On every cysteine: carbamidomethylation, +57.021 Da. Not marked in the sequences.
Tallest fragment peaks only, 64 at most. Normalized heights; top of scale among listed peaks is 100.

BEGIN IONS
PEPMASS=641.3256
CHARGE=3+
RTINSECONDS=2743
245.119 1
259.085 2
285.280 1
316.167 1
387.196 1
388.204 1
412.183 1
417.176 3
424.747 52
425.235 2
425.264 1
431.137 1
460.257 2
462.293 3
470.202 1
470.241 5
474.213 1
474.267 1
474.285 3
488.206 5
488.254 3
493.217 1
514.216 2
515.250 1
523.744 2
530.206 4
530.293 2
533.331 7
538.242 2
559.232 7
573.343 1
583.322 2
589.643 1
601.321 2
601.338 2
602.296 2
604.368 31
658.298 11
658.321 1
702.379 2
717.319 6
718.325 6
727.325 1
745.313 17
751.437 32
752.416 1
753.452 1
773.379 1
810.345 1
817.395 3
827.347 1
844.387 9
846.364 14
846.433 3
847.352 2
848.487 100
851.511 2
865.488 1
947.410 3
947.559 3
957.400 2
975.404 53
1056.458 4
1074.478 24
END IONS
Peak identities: internal PFA (316.17), b(3) (417.18), y(8)++ (424.75), y(4) (462.29), y(9)++ (474.29), b(8)++ (488.21), internal PFAAT (488.25), y(10)-NH3++ (530.29), y(5) (533.33), internal PFAATL (601.34), b(5) (602.30), y(6) (604.37), b(6) (717.32), y(7) (751.44), b(7) (846.36), y(15)++ (846.43), y(8) (848.49), a(8) (947.41), y(9) (947.56), b(8)-H2O (957.40), b(8) (975.40), b(9)-H2O (1056.46), b(9) (1074.48)
Rank 1: TEWKGDEEVPFAATLTK
Reliability: 99%
Modifications: none
Formula: C87H132N20O29
Precursor error: +4.2 ppm
Measured neutral mass: 1920.955 Da

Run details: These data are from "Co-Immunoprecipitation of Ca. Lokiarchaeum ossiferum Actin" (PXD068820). The material is from Candidatus Lokiarchaeum ossiferum. Conditions of this sample: material: formaldehyde-crosslinked cell lysate; treatment: anti-Lokiactin antibody pull-down; extract: immunoprecipitation, on-bead digest. Cleavage enzyme: trypsin. The measurements were made on timsTOF HT.